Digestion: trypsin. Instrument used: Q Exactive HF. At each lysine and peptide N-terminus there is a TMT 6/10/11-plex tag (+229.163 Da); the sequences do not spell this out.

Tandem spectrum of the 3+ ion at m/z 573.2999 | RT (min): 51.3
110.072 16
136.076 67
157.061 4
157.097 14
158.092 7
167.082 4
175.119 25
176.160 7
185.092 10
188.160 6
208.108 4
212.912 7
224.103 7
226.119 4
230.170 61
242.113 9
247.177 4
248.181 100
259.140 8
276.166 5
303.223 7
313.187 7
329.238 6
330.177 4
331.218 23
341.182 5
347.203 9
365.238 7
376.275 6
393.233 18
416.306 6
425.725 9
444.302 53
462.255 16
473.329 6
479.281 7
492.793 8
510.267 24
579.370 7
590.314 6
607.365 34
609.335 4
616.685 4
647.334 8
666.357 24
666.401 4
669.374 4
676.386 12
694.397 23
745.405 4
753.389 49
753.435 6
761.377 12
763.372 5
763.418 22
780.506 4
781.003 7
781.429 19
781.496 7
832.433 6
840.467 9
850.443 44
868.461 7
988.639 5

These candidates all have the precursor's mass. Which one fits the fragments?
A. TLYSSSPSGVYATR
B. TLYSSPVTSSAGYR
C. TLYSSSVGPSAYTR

A
Matched fragment ions of the b and y series: 15 for A, 6 for B and 11 for C.

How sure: high
Matched peaks:
* 136.076 = imm(Y)
* 230.170 = cleaved tag
* 444.302 = b2
* 753.389 = y7
* 850.443 = y8
* 607.365 = b3
* 175.119 = y1
* 510.267 = y4
* 666.357 = y6
* 331.218 = b1
* 694.397 = b4
* 763.418 = b5-H2O
* 781.429 = b5
* 157.097 = internal GV
* 676.386 = b4-H2O
* 185.092 = internal SP
* 242.113 = internal PSG
* 347.203 = y3
* 840.467 = a6
* 425.725 = y8²⁺
* 259.140 = y2-NH3
* 868.461 = b6
* 303.223 = a1
* 158.092 = y1-NH3
* 579.370 = a3
* 224.103 = internal PSG-H2O
* 753.435 = a5
* 832.433 = y8-H2O
* 416.306 = a2
* 276.166 = y2
* 341.182 = internal PSGV
* 167.082 = internal SP-H2O
* 609.335 = y5
* 666.401 = a4
* 330.177 = y3-NH3